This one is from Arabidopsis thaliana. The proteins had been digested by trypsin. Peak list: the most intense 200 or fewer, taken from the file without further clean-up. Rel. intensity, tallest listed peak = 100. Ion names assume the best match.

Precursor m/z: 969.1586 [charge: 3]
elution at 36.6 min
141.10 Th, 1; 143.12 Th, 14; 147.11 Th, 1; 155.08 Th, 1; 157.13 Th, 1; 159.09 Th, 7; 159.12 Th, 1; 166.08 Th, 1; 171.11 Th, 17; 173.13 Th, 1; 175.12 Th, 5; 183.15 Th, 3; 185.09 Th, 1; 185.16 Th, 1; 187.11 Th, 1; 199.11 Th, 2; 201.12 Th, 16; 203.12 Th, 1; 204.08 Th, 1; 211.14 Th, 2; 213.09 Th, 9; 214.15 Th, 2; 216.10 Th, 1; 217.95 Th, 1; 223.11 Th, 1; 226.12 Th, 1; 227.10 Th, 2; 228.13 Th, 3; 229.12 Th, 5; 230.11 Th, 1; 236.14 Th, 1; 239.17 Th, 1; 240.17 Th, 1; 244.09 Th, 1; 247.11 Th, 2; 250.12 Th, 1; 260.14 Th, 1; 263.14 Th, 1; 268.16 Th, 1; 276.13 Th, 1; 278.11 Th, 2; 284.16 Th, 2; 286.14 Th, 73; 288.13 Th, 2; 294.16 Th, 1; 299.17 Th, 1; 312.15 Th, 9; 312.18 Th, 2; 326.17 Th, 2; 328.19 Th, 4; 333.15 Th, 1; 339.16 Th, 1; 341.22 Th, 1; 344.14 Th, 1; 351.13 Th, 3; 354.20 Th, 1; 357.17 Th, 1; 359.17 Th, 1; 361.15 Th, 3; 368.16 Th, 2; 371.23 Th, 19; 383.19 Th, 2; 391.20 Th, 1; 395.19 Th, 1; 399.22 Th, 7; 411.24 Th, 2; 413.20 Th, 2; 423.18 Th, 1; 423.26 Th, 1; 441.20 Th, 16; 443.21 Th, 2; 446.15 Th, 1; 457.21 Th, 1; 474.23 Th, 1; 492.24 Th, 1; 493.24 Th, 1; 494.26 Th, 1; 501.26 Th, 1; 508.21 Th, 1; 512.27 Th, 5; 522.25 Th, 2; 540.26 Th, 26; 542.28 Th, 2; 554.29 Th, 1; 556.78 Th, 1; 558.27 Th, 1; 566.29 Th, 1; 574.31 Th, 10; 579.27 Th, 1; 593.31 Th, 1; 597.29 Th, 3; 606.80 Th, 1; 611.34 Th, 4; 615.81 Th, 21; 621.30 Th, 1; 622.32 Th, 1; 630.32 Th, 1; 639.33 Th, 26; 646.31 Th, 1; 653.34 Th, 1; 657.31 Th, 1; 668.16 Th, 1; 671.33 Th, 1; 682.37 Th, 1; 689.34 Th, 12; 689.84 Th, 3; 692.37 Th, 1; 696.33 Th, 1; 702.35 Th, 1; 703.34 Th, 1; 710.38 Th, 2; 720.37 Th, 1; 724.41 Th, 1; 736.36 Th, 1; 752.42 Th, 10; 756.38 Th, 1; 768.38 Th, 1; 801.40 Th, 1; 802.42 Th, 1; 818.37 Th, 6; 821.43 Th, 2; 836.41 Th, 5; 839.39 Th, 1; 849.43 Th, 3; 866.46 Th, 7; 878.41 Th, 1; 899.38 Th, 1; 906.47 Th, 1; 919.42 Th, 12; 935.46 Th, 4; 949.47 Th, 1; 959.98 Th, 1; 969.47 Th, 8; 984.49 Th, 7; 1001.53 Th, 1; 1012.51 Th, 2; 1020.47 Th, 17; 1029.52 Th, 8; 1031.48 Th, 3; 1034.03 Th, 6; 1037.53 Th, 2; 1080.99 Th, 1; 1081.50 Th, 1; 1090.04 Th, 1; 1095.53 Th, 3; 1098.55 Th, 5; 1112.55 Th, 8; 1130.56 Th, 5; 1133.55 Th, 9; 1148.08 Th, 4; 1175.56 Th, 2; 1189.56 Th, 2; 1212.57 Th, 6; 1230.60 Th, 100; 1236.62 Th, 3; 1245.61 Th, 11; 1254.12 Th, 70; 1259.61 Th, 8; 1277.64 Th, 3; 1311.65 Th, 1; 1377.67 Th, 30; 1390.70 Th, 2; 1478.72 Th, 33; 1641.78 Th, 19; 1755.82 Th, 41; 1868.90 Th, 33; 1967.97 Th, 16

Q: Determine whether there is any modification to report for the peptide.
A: No.

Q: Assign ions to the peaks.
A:
mz,ion
175.12,y1 +R
411.24,y3 +VH
574.31,y4 +Y
689.34,y5 +D
818.37,y6 +E
919.42,y7 +T
1020.47,y8 +T
1133.55,y9 +L
1230.60,y10 +P
615.81,y10^2
1377.67,y11 +F
1478.72,y12 +T
1641.78,y13 +Y
1755.82,y14 +N
878.41,y14^2
1868.90,y15 +I
1967.97,y16 +V
984.49,y16^2
1034.03,y17^2 +V
1098.55,y18^2 +E
1148.08,y19^2 +V
1254.12,y21^2 +PD
171.11,b2 +GL
286.14,b3 +D
399.22,b4 +I
558.27,y9-18^2
606.80,y10-18^2
1090.04,y18-17^2
1245.61,y21-17^2
143.12,a2
371.23,a4
183.15,int IP-28
185.09,int PD-28
201.12,int LD-28
211.14,int IP
213.09,int PD
228.13,int IN
229.12,int LD
250.12,int NY-28
263.14,int YV
278.11,int NY
326.17,int DIP
328.19,int VEV
344.14,int DVE
391.20,int INY
441.20,int DIPD
443.21,int DVEV
492.24,int INYT
540.26,int PDVEV
542.28,int PLTTE
639.33,int PDVEVV
493.24,int INYT isotope

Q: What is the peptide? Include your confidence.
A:
- GLDIPDVEVVINYTFPLTTEDYVHR | 99%

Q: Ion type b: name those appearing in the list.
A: b2, b3 and b4.

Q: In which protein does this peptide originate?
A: DEAD-box ATP-dependent RNA helicase 5 (RH5, Q9C551), residues 429 to 453; number of other genes with the same peptide: 2.

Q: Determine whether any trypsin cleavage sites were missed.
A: No missed cleavages.

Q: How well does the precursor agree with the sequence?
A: By calculation the m/z is 969.1588, which means an error of -0.2 ppm.